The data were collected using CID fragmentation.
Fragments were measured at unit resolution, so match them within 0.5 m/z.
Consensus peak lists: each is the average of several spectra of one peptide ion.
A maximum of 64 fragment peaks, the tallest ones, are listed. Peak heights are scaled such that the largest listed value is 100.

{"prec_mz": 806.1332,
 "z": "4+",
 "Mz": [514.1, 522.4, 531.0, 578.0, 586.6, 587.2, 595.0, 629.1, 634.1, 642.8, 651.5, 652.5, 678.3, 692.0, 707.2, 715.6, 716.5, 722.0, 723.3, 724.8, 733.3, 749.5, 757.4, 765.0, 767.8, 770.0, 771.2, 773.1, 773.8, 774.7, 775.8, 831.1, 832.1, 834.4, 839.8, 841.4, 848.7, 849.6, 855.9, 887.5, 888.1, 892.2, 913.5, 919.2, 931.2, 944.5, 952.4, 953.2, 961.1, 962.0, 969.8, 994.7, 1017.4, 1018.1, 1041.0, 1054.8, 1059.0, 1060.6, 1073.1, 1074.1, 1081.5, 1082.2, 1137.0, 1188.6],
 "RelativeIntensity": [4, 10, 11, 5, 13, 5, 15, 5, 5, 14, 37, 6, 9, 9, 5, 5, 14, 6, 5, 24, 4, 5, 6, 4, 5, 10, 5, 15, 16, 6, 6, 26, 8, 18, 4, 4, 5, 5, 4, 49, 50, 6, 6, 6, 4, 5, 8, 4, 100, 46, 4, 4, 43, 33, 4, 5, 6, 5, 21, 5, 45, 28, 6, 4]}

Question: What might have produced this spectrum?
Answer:
  ALQHVGNNPEQLFIDYFEHQYDLM(ox)QR (0.99)

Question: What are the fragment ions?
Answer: 678.3 -> y5, 841.4 -> y6, 692.0 -> y10^2+, 831.1 -> y12^2+, 887.5 -> y13^2+, 961.1 -> y14^2+, 1017.4 -> y15^2+, 1081.5 -> y16^2+, 834.4 -> b8, 1060.6 -> b10, 531.0 -> b10^2+, 1188.6 -> b11, 595.0 -> b11^2+, 651.5 -> b12^2+, 724.8 -> b13^2+, 913.5 -> b9-18

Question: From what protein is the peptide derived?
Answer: Probable histidinol-phosphatase (SPCC1672.01, O14059), residues 136 to 161.